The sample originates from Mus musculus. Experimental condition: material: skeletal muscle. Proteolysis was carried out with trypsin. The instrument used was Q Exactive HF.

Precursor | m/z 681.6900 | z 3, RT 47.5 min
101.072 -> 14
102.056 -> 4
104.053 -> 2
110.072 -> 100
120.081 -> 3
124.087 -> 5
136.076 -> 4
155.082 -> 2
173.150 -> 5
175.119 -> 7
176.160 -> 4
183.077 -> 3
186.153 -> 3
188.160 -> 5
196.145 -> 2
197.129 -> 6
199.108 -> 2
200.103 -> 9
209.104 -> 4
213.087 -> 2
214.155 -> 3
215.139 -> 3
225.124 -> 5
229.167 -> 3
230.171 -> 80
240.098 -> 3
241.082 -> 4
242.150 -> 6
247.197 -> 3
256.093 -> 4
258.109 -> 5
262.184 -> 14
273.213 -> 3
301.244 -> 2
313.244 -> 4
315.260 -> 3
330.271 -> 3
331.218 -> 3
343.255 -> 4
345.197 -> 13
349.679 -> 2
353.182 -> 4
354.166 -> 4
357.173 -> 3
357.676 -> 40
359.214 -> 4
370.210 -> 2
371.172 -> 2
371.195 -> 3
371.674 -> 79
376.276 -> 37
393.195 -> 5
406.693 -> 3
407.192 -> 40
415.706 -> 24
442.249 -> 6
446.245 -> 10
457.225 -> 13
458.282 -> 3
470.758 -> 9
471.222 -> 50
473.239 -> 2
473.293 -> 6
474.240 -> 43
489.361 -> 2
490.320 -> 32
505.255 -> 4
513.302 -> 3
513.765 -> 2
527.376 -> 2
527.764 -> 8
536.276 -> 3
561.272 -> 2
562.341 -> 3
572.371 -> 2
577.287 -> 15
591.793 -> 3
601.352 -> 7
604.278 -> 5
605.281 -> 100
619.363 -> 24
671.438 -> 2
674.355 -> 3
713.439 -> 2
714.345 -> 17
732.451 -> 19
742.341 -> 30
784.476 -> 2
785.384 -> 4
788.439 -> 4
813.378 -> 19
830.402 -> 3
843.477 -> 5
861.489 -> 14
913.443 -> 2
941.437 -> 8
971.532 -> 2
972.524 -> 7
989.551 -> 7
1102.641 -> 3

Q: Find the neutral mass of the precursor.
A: 2042.048 Da, where the mass equals 3 times (m/z − 1.00728).

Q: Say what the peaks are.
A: y1 376.276, y2 490.320, y3 619.363, y4 732.451, y5 861.489, y6 989.551, y7 1102.641, b1 345.197, b2 474.240, b3 605.281, b4 742.341, b4 2+ 371.674, b5 813.378, b5 2+ 407.192, b6 941.437, b6 2+ 471.222, b7 2+ 527.764, b8 2+ 591.793, y2-NH3 473.293, y3-H2O 601.352, y5-H2O 843.477, y6-H2O 971.532, y6-NH3 972.524, a2 446.245, a3 577.287, a4 714.345, a5 785.384, a6 913.443, internal-AQ 200.103, internal-HA 209.104, internal-QL-CO 214.155, internal-QE-H2O 240.098, internal-QL 242.150, internal-QE 258.109, internal-LQE-H2O 353.182, internal-QLQ 370.210, internal-LQE 371.195, Q immonium 101.072, E immonium 102.056, M immonium 104.053, H immonium 110.072, whole tag 230.171

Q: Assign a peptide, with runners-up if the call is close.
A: (tmt)-DEMHAQLQELENK(tmt)
P(correct): 0.90

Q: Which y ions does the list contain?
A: y1, y2, y3, y4, y5, y6 and y7.

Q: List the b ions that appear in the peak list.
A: b1, b2, b3, b4, b5, b6, b7 and b8.

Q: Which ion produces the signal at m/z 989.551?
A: m/z 989.551: y6, the last 6 residues (QELENK), charge 1+.

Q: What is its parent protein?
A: SUN domain-containing protein 2 (Sun2, Q8BJS4), residues 493 to 505; number of other genes with the same peptide: 1.